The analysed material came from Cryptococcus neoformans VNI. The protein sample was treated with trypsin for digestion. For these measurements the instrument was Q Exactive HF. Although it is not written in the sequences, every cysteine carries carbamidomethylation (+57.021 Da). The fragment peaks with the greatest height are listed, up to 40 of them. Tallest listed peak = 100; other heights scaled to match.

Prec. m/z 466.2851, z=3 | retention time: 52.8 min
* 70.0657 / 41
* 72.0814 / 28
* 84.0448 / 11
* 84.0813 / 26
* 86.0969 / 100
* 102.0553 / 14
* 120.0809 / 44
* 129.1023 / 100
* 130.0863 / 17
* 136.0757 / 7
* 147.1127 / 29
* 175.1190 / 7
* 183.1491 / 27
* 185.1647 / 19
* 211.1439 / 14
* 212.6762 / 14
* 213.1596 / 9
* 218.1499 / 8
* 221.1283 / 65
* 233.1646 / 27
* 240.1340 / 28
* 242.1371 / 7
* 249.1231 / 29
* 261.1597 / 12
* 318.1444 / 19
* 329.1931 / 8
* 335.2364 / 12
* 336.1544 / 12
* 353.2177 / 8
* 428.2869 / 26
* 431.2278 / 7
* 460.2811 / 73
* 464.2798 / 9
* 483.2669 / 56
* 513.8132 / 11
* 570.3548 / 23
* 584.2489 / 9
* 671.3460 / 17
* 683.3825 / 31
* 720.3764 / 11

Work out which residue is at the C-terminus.
The residue is lysine (K).

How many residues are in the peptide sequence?
Length: 12 residues.

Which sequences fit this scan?
* EKLVEELKPLAK	0.99

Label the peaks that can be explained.
70.07 [imm(P)], 72.08 [imm(V)], 84.04 [imm(E-H2O)], 84.08 [imm(K-NH3)], 86.10 [imm(L/I)], 102.06 [a1], 129.10 [y1-H2O], 130.09 [y1-NH3], 147.11 [y1], 183.15 [internal PL-CO], 185.16 [internal LV-CO], 211.14 [internal PL], 213.16 [internal LV], 218.15 [y2], 240.13 [b2-H2O], 335.24 [y6²⁺], 353.22 [b3-H2O], 428.29 [y4], 460.28 [prec-H2O³⁺], 464.28 [y8²⁺], 513.81 [y9²⁺], 570.35 [y10²⁺]

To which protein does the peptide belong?
Protein disulfide-isomerase (CNAG_06240, J9VW50), residues 268 to 279.

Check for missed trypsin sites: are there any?
Missed cleavage count: 1; located after K2.

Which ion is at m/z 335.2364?
For m/z 335.2364, the assignment is y6²⁺: the last 6 residues (LKPLAK), charge 2+.